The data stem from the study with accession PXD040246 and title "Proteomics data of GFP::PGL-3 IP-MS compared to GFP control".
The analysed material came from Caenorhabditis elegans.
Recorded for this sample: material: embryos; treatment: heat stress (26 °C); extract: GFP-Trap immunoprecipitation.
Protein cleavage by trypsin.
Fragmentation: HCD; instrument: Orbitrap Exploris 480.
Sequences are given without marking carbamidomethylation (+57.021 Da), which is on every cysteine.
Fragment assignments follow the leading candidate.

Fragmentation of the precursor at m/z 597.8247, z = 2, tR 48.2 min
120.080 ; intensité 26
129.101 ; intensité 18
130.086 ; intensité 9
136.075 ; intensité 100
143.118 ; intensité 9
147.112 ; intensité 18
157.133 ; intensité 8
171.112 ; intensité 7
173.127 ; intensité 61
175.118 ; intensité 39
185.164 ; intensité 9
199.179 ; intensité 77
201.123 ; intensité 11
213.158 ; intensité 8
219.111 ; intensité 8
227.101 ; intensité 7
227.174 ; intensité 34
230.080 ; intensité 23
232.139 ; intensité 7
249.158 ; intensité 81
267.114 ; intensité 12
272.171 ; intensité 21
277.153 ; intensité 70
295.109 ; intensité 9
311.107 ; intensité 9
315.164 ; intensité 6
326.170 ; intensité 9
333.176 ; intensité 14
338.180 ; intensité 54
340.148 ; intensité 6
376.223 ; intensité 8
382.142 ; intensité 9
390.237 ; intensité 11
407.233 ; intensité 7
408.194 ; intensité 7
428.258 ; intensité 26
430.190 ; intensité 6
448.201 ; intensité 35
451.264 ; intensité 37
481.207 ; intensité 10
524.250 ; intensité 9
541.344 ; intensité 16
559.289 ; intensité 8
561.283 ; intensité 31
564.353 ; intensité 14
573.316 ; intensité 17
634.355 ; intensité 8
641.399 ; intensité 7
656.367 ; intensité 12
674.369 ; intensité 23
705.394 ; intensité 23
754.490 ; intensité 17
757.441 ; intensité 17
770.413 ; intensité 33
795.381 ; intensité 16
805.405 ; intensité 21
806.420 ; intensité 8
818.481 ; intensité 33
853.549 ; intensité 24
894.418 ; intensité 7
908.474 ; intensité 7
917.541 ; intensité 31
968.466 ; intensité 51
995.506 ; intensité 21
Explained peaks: 136.075 = imm Y, 199.179 = a2, 968.466 = y8, 448.201 = y4, 227.174 = b2, 561.283 = y5, 674.369 = y6, 805.405 = y7, 129.101 = y1-H2O, 147.112 = y1, 333.176 = y3, 656.367 = y6-H2O, 390.237 = b3, 130.086 = y1-NH3, 634.355 = b5, 408.194 = internal IYM, 315.164 = y3-H2O, 430.190 = y4-H2O
Best match: LIYMILN[Deamidated]GEK, near certain, 99%
Modifications: deamidation on N7
Molecular formula: C55H91N11O16S
Mass error: -1.5 ppm
Matched intensity: 35%
Bonds covered: 7 of 9
Protein: Coatomer subunit beta (copb-1, Q9TYL9)
Residues: 45-54
Precursor neutral mass: 1193.635 Da
Stretches of unproven order: G8-E9